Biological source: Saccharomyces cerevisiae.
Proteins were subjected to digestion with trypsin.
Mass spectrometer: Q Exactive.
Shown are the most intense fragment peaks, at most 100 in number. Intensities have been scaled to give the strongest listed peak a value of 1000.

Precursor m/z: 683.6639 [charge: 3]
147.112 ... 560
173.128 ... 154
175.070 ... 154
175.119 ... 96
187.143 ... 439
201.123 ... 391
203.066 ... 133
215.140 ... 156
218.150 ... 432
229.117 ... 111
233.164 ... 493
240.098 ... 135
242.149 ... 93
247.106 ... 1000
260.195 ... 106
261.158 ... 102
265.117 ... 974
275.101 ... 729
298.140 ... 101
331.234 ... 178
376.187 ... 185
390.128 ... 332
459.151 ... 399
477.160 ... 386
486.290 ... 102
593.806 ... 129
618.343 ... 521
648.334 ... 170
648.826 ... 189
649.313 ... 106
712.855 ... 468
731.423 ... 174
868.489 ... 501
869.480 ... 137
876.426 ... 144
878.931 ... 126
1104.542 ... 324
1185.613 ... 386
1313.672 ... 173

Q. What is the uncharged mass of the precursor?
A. 2047.970 Da. Working: subtract the proton mass 1.00728 from the m/z, then multiply by 3.

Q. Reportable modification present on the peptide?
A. No, none.

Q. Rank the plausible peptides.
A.
1. EYDSLQQSTEHLATDLAK, probability 99%

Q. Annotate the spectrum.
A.
265.117 a2
275.101 b2-H2O
147.112 y1
618.343 y6
868.489 y8
712.855 y13-NH3 2+
218.150 y2
201.123 y2-NH3
477.160 b4-H2O
1185.613 y11
390.128 b3-H2O
648.826 y12-NH3 2+
331.234 y3
731.423 y7
1313.672 y12
648.334 y12-H2O 2+
175.070 internal-DS-CO
203.066 internal-DS
878.931 y16 2+
229.117 internal-DL
242.149 internal-LQ